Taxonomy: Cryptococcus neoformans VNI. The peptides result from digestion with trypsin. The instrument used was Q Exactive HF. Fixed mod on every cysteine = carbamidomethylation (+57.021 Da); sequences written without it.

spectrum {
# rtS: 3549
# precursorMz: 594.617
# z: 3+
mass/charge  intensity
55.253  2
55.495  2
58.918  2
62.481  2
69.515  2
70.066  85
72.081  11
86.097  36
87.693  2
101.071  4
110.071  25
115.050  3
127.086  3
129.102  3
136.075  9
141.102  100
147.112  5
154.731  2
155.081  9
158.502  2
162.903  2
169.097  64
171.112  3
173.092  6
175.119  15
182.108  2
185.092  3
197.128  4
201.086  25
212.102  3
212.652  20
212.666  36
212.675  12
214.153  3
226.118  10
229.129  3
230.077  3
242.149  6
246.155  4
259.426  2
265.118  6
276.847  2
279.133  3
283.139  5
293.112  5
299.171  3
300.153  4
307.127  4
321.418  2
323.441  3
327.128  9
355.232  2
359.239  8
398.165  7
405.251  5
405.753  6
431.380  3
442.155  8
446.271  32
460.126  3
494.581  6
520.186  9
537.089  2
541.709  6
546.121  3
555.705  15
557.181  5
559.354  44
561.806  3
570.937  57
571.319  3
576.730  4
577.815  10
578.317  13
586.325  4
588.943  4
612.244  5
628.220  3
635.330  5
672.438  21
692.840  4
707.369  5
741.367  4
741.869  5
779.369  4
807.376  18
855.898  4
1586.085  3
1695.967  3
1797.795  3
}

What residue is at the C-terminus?
R = arginine.

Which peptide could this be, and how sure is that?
{"APGGDDDGSGSGHLLSLAR": "confident, 99%"}

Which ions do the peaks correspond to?
141.10 a2
70.07 P immonium
169.10 b2
570.94 y18+++
559.35 y5
86.10 L/I immonium
446.27 y4
110.07 H immonium
672.44 y6
807.38 y17++
555.71 b13++
175.12 y1
578.32 y12++ 13C
226.12 b3
577.82 y12++
155.08 int. PG
327.13 int. PGGD
359.24 y3
442.16 int. PGGDD
398.17 b5
283.14 b4
635.33 y13++
405.25 y7++
557.18 int. PGGDDD
612.24 b14++
855.90 y18++
588.94 precursor-NH3+++
246.16 y2
692.84 y14++
628.22 b7
230.08 int. GGD
212.10 int. PGG
127.09 int. PG-CO
229.13 y2-NH3
115.05 int. GG